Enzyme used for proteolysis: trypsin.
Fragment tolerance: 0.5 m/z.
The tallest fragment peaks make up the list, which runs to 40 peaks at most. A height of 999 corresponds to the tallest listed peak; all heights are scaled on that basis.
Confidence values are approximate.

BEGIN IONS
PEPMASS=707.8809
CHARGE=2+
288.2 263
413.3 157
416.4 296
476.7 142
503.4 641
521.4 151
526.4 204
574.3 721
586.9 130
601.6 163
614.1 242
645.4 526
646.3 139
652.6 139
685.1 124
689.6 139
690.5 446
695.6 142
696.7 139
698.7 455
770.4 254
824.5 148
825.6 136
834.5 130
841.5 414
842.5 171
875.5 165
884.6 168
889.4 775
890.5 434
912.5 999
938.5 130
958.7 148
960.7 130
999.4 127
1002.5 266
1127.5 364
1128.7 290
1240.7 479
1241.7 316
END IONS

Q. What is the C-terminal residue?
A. It is arginine (R).

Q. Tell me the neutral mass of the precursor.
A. Multiplying (m/z − 1.00728) by 2 gives a neutral mass of 1413.747 Da.

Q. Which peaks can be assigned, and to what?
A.
m/z 288.2: y2
m/z 416.4: y3
m/z 503.4: y4
m/z 574.3: y5
m/z 645.4: y6
m/z 889.4: y8
m/z 1002.5: y9
m/z 413.3: b4
m/z 526.4: b5
m/z 770.4: b7
m/z 841.5: b8
m/z 912.5: b9
m/z 999.4: b10
m/z 1127.5: b11
m/z 1240.7: b12
m/z 698.7: parent-H2O++
m/z 646.3: y6 iso1
m/z 842.5: b8 iso1
m/z 890.5: y8 iso1
m/z 1128.7: b11 iso1
m/z 1241.7: b12 iso1

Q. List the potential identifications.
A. AIDLIDEAASQIR (secure)

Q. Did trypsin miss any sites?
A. No.

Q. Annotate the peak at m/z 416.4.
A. That peak, m/z 416.4, is y3: the last 3 residues (QIR), charge 1+.